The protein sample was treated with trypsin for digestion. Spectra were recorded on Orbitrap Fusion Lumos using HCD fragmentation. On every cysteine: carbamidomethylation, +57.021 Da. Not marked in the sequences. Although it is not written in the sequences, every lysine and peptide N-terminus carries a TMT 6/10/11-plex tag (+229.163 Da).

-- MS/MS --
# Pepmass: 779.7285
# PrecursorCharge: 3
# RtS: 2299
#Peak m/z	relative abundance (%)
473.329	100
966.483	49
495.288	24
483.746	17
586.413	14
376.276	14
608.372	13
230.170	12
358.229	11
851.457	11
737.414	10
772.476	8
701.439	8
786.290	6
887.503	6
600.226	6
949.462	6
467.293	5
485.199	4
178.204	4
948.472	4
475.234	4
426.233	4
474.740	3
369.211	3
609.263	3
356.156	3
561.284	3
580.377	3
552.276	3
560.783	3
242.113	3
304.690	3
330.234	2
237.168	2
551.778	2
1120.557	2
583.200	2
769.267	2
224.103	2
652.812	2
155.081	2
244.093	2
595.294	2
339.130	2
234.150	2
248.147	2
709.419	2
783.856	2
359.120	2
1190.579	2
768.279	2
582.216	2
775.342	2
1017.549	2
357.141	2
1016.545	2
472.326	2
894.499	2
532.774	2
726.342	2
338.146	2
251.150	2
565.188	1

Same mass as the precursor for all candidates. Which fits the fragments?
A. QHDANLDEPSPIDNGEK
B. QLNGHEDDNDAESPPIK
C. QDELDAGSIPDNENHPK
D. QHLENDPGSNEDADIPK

Best fit: D
Series b and y, matched ions: 4 for A, 3 for B, 4 for C and 21 for D.

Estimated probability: 99%
Peak identities: {"internal PG": 155.081, "internal PGS-H2O": 224.103, "tag ion": 230.170, "y2²⁺": 237.168, "internal PGS": 242.113, "internal EN": 244.093, "b2²⁺": 248.147, "internal HL": 251.150, "b3²⁺": 304.690, "a1": 330.234, "internal PGSN": 356.156, "internal DPGS": 357.141, "b1": 358.229, "internal END": 359.120, "b4²⁺": 369.211, "y1": 376.276, "b5²⁺": 426.233, "a2": 467.293, "y2": 473.329, "b6-H2O²⁺": 474.740, "b6-NH3²⁺": 475.234, "b6²⁺": 483.746, "internal PGSNE": 485.199, "b2": 495.288, "b8-H2O²⁺": 551.778, "b8-H2O²⁺ M+1": 552.276, "b8²⁺": 560.783, "b8²⁺ M+1": 561.284, "a3": 580.377, "y3": 586.413, "b9-H2O²⁺": 595.294, "internal PGSNED": 600.226, "b3": 608.372, "b10-NH3²⁺": 652.812, "y4": 701.439, "a4": 709.419, "b4": 737.414, "y5": 772.476, "b5": 851.457, "y6": 887.503, "b6-H2O": 948.472, "b6-NH3": 949.462, "b6": 966.483, "y7": 1016.545, "y7 M+1": 1017.549, "b8": 1120.557}